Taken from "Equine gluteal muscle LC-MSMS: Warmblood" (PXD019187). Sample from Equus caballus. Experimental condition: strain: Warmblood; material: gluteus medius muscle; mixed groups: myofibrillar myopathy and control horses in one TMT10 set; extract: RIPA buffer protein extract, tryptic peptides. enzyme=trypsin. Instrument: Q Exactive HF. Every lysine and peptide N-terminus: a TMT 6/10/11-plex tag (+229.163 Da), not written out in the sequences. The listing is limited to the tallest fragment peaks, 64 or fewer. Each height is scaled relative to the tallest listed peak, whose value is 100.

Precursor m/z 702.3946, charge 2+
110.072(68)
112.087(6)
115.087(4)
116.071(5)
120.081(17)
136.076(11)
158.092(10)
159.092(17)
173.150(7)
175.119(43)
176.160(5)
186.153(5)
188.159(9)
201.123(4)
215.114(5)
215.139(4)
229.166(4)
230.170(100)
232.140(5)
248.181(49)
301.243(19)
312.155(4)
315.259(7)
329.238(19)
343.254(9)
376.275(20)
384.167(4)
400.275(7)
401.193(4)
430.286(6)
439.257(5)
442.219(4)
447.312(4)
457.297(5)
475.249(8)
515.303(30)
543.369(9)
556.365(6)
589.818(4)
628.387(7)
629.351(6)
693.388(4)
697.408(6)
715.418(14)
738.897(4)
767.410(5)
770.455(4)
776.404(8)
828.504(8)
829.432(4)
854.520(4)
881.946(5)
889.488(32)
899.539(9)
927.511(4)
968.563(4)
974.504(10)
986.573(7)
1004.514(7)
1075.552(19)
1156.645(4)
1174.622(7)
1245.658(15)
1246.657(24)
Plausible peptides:
  VADISLASWGR (0.99)
Modifications: only the fixed ones
Chemical formula: C60[13C]4H103N16[15N]O18
Calculated mass: 1402.7772 Da
Matched intensity: 50%
Bonds covered: 10 of 10
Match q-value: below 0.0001
Protein match: Adenosylhomocysteinase (F6VIG9)
Position in protein: 9-19
Precursor neutral mass: 1402.775 Da
Order not fixed by the main ion series: none
Matched peaks: 230.170 = whole tag; 175.119 = y1; 889.488 = y8; 515.303 = b3; 301.243 = a1; 329.238 = b1; 1075.552 = y10; 159.092 = imm. W; 715.418 = b5; 158.092 = y1-NH3; 899.539 = b7; 828.504 = b6; 776.404 = y7; 400.275 = b2; 628.387 = b4; 1004.514 = y9; 986.573 = b8; 697.408 = b5-H2O; 112.087 = imm. R-NH3; 232.140 = y2; 215.114 = y2-NH3; 401.193 = y3-NH3; 968.563 = b8-H2O; 693.388 = precursor-H2O^2